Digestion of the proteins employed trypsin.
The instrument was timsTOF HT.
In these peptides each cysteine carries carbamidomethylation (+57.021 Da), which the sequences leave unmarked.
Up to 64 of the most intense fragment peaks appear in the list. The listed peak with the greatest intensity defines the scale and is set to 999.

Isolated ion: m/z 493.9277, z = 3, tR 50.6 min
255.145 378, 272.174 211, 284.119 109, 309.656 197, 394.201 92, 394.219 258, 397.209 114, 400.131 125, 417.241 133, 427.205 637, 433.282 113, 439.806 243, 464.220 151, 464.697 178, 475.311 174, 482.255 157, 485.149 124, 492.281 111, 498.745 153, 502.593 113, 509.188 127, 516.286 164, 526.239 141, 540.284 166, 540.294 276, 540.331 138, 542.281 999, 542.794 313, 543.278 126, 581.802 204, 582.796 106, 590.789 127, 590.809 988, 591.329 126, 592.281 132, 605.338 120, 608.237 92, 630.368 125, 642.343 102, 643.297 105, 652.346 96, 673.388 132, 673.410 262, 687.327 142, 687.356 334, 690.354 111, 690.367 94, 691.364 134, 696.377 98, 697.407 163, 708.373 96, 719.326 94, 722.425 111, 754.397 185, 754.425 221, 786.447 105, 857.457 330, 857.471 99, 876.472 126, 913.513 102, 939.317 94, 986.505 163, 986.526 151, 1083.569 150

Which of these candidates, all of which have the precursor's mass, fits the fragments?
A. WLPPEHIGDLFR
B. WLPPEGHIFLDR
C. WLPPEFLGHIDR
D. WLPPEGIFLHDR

Option D: WLPPEGIFLHDR. Ion matches (b and y): 5 for A, 5 for B, 6 for C and 8 for D.

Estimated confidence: firm
Ions assigned: 427.205 -> y3 | 540.284 -> y4 | 687.356 -> y5 | 857.457 -> y7 | 986.505 -> y8 | 1083.569 -> y9 | 542.281 -> y9++ | 590.809 -> y10++ | 581.802 -> y10-H2O++ | 272.174 -> a2 | 397.209 -> internal PEGI